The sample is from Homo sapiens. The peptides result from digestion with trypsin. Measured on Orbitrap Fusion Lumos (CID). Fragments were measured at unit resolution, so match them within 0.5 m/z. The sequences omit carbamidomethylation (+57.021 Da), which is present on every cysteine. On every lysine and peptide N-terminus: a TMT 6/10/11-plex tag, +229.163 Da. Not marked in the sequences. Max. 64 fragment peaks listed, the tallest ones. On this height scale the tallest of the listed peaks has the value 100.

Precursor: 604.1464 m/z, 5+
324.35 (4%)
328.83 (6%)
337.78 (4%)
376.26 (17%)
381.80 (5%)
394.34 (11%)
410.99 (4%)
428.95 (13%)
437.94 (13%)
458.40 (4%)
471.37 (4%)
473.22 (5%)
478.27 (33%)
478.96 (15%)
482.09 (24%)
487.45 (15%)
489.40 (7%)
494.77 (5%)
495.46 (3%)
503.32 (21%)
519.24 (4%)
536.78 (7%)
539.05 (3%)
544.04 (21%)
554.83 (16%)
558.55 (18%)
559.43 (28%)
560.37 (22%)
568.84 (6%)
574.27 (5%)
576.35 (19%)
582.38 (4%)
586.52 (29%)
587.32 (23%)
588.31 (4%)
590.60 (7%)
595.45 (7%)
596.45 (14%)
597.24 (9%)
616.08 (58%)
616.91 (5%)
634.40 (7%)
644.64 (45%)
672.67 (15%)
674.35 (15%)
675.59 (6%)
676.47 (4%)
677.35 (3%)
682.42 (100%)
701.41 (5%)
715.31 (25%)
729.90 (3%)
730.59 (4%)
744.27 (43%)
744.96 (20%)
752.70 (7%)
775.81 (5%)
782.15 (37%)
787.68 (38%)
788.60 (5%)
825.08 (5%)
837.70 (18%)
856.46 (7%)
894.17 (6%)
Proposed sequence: NNSELSVLKDDILEILDDRK [99%]
PTMs: only the fixed ones
Precursor error: -3.5 ppm
Bonds covered: 12 of 19
Taxon: Homo sapiens
Order not fixed by the main ion series: N1-N2, S3-E4, E14-R19
Explained peaks:
  376.26 y1
  458.40 b2
  559.43 y7++
  616.08 y8++
  644.64 y12+++
  672.67 y9++
  674.35 b4
  682.42 y13+++
  715.31 y14+++
  729.90 y10++
  744.27 y15+++
  782.15 y16+++
  787.68 y11++
  837.70 b11++
  856.46 b6-H2O
  894.17 b12++